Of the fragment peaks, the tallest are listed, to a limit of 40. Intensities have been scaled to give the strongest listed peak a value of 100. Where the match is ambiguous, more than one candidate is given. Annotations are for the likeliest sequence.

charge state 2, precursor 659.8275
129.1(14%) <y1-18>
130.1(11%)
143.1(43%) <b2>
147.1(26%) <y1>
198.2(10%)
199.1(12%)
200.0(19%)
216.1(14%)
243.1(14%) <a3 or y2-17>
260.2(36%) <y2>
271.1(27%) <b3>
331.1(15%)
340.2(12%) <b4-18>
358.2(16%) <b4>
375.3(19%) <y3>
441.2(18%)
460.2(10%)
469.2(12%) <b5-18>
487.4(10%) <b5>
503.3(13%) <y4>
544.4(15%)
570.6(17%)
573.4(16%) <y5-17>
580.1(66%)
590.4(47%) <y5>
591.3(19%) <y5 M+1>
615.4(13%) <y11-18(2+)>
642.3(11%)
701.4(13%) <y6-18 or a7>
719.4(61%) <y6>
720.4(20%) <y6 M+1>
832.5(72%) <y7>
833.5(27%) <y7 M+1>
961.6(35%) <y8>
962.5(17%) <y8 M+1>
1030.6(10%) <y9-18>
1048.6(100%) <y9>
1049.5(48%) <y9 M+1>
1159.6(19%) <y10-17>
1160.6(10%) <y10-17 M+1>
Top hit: AAQSELESQDIK
Assignment confidence: 99%
Could also be: none found
Precursor error: -0.6 ppm
Share of listed intensity explained: 78%
Bonds covered: 10 of 11
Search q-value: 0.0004
Protein match: non-specific serine/threonine protein kinase (Ccel_1535, B8I261)
Species: Ruminiclostridium cellulolyticum
Order not fixed by the main ion series: none

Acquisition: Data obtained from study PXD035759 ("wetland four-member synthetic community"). Conditions of this sample: organism: Ruminiclostridium cellulolyticum + Desulfovibrio vulgaris + Methanospirillum hungatei + Methanosaeta concilii; strain: H10 + Hildenborough + JF-1 + GP6; material: cells (quad-culture cell pellet); medium: modified VM medium with 10 g/L cellulose. Cleaved with trypsin. The spectra come from LTQ Orbitrap Elite, and fragmentation was by HCD. Fragment m/z values are accurate only to about 0.5.